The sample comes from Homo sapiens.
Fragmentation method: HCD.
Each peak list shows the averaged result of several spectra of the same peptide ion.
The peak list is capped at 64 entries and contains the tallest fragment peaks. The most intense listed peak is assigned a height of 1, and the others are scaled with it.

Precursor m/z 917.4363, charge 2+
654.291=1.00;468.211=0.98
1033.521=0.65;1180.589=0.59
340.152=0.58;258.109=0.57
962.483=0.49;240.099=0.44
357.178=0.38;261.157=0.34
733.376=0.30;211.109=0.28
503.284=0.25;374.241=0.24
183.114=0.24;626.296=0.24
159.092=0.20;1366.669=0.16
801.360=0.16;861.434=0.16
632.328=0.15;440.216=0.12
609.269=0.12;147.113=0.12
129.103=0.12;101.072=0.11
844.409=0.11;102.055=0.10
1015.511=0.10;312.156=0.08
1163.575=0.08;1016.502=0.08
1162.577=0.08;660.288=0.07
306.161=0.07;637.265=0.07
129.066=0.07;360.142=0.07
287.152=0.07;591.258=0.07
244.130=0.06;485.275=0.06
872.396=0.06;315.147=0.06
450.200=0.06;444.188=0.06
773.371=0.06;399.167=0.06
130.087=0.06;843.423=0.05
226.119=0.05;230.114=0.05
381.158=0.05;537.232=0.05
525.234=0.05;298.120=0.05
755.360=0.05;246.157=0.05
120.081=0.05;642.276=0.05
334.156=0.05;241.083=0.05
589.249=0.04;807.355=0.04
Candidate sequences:
1) E[-18.0106]VEQWFATQTEELNK (0.99)
Modifications: cyclisation to pyroglutamate on E1; Matched intensity: 93%; Cleavages seen: 13 of 14
Annotated peaks: imm Q = 101.072, imm E = 102.055, imm F = 120.081, y1-H2O = 129.103, y1-NH3 = 130.087, y1 = 147.113, imm W = 159.092, a2 = 183.114, b2 = 211.109, int. TQ = 230.114, int. EQ-H2O = 240.099, y2-NH3 = 244.130, int. EQ = 258.109, y2 = 261.157, int. QW-CO = 287.152, int. WF-CO = 306.161, a3 = 312.156, int. QW = 315.147, int. WF = 334.156, b3 = 340.152, int. VEQ = 357.178, int. TEE = 360.142, y3 = 374.241, a4 = 440.216, int. EQW = 444.188, b4-H2O = 450.200, b4 = 468.211, y4-H2O = 485.275, y4 = 503.284, int. EQWF = 591.258, a5 = 626.296, y5 = 632.328, b5-NH3 = 637.265, b5 = 654.291, y6 = 733.376, a6 = 773.371, b6 = 801.360, y7-H2O = 843.423, y7-NH3 = 844.409, y7 = 861.434, b7 = 872.396, y8 = 962.483, y9-H2O = 1015.511, y9-NH3 = 1016.502, y9 = 1033.521, y10-H2O = 1162.577, y10-H2O iso1 = 1163.575, y10 = 1180.589, y11 = 1366.669